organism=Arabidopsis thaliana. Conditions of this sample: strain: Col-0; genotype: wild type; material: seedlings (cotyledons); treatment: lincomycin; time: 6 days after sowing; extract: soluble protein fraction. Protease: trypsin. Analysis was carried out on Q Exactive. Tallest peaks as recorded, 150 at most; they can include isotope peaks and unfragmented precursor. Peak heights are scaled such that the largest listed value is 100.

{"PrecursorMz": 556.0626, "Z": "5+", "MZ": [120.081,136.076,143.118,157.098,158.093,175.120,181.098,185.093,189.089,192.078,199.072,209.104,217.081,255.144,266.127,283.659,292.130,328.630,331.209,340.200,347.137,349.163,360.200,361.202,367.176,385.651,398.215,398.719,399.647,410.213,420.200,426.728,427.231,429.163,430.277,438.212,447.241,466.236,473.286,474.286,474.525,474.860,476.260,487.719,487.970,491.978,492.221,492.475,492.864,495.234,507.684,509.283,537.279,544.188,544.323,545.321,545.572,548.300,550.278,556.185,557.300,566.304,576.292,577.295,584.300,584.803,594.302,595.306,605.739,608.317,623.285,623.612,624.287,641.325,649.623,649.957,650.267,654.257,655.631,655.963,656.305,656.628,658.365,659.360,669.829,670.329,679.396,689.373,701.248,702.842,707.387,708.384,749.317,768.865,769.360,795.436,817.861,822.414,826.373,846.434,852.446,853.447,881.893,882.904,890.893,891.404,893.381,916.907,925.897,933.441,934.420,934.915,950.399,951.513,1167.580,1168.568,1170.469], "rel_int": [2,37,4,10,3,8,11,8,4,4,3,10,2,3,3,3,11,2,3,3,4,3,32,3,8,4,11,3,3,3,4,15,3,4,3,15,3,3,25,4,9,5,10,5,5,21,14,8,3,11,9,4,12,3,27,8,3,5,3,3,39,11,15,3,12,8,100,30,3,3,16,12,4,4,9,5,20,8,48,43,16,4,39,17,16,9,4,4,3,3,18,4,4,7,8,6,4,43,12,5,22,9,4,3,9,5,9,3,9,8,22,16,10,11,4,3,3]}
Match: not identified